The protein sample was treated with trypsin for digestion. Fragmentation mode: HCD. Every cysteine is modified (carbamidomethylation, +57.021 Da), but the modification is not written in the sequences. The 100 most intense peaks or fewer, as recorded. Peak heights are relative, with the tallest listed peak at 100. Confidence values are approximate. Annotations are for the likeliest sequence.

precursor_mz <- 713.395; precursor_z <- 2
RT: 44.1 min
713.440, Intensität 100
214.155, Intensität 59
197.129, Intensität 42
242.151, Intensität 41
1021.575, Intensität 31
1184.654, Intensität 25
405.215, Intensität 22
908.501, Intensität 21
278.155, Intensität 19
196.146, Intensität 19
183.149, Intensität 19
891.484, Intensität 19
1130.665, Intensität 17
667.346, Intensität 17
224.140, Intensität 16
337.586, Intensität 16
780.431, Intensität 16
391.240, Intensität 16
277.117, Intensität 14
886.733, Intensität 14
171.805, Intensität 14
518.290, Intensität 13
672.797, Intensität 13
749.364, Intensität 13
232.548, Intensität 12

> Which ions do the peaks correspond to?
y2 +MK 278.16; y3 +I 391.24; y5 +FE 667.35; y6 +L 780.43; y7 +Q 908.50; y8 +I 1021.58; y9 +Y 1184.65; b2 +QL 242.15; b3 +Y 405.22; b4 +I 518.29; y7-17 891.48; b2-18 224.14; a2 214.16; internal-FE 277.12

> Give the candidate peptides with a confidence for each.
{"QLYIQLFEIMK": 0.99}

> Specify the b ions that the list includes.
b2, b3 and b4.

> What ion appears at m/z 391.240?
mz=391.240; ion=y3; description=the last 3 residues (IMK), charge 1+

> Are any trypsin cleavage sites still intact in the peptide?
No site was missed.

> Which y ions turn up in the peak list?
y2, y3, y5, y6, y7, y8 and y9.